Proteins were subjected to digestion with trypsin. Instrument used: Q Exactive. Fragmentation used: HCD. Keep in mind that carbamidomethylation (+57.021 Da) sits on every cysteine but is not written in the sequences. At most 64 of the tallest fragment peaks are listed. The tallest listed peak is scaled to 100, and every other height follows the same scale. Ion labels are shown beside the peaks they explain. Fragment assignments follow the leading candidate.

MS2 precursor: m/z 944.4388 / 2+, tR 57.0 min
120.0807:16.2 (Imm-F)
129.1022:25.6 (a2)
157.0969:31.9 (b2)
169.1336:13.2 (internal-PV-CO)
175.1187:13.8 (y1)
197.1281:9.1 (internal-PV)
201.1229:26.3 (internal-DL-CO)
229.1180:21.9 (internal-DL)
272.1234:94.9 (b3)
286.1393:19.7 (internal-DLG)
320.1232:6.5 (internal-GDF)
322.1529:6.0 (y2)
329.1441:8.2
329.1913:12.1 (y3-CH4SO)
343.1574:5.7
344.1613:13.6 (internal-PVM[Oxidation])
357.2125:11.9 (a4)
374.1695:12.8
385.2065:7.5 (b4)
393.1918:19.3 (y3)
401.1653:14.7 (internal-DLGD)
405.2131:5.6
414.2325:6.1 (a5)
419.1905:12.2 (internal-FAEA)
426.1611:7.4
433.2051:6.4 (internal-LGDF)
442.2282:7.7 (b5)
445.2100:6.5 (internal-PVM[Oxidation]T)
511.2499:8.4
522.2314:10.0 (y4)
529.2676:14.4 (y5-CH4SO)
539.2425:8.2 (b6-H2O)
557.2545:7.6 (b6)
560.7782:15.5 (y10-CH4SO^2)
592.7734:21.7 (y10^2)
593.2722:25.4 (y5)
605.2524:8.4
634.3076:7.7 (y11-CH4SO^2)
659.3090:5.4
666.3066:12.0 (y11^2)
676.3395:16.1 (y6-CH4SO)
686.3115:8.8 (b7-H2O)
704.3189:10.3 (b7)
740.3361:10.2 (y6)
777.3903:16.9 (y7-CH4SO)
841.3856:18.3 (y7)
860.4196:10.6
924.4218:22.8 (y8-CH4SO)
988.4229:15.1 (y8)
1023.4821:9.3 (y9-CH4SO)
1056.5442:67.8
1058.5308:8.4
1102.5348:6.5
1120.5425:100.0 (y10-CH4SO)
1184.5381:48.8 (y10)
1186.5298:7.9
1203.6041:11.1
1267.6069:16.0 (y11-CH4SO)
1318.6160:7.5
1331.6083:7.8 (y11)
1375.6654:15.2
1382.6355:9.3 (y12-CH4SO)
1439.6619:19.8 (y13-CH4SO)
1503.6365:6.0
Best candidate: GVDLGDFPVM[Oxidation]TFAEAM[Oxidation]R 99%
Modified residues: oxidation on M10 and oxidation on M16
Calculated monoisotopic mass: 1886.8543 Da
Error: +4.6 ppm
Intensity explained: 81%
Precursor neutral mass: 1886.863 Da
Order not shown by the fragments: G1-V2, P8-V9